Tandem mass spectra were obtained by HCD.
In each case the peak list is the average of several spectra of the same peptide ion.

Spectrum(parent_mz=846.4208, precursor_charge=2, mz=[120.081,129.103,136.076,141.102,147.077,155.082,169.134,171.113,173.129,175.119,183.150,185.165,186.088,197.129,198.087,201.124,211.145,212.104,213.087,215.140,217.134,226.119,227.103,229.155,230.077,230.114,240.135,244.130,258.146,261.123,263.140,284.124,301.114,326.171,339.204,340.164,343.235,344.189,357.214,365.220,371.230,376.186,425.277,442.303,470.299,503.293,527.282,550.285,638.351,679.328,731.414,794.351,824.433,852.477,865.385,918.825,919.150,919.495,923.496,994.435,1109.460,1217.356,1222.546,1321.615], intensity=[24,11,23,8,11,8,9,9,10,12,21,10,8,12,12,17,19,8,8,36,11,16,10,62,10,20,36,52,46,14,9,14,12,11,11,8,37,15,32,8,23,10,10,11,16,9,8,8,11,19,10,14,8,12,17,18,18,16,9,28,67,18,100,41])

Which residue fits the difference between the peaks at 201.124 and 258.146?
gap=57.022; residue=glycine (G); residue mass=57.021

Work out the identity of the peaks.
y4 at 550.285; y5 at 679.328; y6 at 794.351; y7 at 865.385; y8 at 994.435; y9 at 1109.460; y10 at 1222.546; y11 at 1321.615; b2 at 201.124; b3 at 258.146; b4 at 371.230; b5 at 470.299; b3-H2O at 240.135; a2 at 173.129; a4 at 343.235; a5 at 442.303; int. SGLV at 357.214

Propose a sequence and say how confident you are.
* LSGLVLDEADEMLRM | 0.99

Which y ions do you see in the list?
y4, y5, y6, y7, y8, y9, y10 and y11.

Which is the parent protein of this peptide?
ATP-dependent RNA helicase DeaD (deaD, P0A9P6), residues 150 to 164.

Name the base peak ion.
m/z 1222.546 is y10: the last 10 residues (LDEADEMLRM), charge 1+.

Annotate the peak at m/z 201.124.
The ion observed at m/z 201.124 is b2. It represents the first 2 residues (LS), charge 1+.